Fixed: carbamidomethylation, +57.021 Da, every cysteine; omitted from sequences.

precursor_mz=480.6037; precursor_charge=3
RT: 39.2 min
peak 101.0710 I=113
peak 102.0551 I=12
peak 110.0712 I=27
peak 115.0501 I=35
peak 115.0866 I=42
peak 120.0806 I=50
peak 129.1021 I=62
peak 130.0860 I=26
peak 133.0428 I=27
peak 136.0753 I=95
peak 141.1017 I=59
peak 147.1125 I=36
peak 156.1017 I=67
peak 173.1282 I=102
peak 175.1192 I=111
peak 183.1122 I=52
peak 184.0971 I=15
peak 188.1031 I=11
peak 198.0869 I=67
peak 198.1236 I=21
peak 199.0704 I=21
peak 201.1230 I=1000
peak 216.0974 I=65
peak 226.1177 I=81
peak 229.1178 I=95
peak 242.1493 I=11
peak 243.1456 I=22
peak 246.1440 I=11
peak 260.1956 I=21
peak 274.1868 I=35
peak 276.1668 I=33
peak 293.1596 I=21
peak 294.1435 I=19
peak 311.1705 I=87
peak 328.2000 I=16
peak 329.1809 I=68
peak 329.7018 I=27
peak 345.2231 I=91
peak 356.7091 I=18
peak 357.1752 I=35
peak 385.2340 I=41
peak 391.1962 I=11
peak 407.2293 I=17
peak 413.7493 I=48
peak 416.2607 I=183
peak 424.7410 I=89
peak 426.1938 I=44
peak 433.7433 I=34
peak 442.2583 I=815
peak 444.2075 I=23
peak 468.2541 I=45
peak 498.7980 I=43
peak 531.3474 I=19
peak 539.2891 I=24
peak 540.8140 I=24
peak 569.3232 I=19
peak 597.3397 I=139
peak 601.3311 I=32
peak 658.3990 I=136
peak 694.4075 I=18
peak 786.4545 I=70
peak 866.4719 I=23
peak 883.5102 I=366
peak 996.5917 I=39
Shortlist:
1. DIQSLPQK[GG]AAVR (confident)
Modified residues: a diglycine remnant of ubiquitin on K8
Theoretical neutral mass: 1438.7892 Da
Intensity explained: 75%
Protein match: EH domain-containing protein 4 (Ehd4, Q9EQP2)
Position in protein: 284-295
Species: Mus musculus
Peak labels:
peak 101.0710 I=113 [Q immonium]
peak 102.0551 I=12 [none]
peak 110.0712 I=27 [none]
peak 115.0501 I=35 [none]
peak 115.0866 I=42 [none]
peak 120.0806 I=50 [none]
peak 129.1021 I=62 [none]
peak 130.0860 I=26 [none]
peak 133.0428 I=27 [none]
peak 136.0753 I=95 [none]
peak 141.1017 I=59 [none]
peak 147.1125 I=36 [none]
peak 156.1017 I=67 [none]
peak 173.1282 I=102 [none]
peak 175.1192 I=111 [y1]
peak 183.1122 I=52 [none]
peak 184.0971 I=15 [none]
peak 188.1031 I=11 [int. QS-CO]
peak 198.0869 I=67 [int. QS-H2O]
peak 198.1236 I=21 [int. PQ-CO]
peak 199.0704 I=21 [none]
peak 201.1230 I=1000 [a2]
peak 216.0974 I=65 [int. QS]
peak 226.1177 I=81 [int. PQ]
peak 229.1178 I=95 [b2]
peak 242.1493 I=11 [int. IQ]
peak 243.1456 I=22 [none]
peak 246.1440 I=11 [none]
peak 260.1956 I=21 [none]
peak 274.1868 I=35 [y2]
peak 276.1668 I=33 [none]
peak 293.1596 I=21 [none]
peak 294.1435 I=19 [none]
peak 311.1705 I=87 [none]
peak 328.2000 I=16 [y3-NH3]
peak 329.1809 I=68 [a3]
peak 329.7018 I=27 [y5++]
peak 345.2231 I=91 [y3]
peak 356.7091 I=18 [none]
peak 357.1752 I=35 [b3]
peak 385.2340 I=41 [none]
peak 391.1962 I=11 [none]
peak 407.2293 I=17 [none]
peak 413.7493 I=48 [none]
peak 416.2607 I=183 [y4]
peak 424.7410 I=89 [none]
peak 426.1938 I=44 [b4-H2O]
peak 433.7433 I=34 [y7-NH3++]
peak 442.2583 I=815 [y7++]
peak 444.2075 I=23 [b4]
peak 468.2541 I=45 [int. PQK[GG]]
peak 498.7980 I=43 [y8++]
peak 531.3474 I=19 [none]
peak 539.2891 I=24 [int. PQK[GG]A]
peak 540.8140 I=24 [none]
peak 569.3232 I=19 [none]
peak 597.3397 I=139 [y10-H2O++]
peak 601.3311 I=32 [none]
peak 658.3990 I=136 [y5]
peak 694.4075 I=18 [none]
peak 786.4545 I=70 [y6]
peak 866.4719 I=23 [none]
peak 883.5102 I=366 [y7]
peak 996.5917 I=39 [y8]

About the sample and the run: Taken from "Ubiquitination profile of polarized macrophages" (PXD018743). Taxon: Mus musculus. Enzyme: trypsin. Measured on Q Exactive (HCD).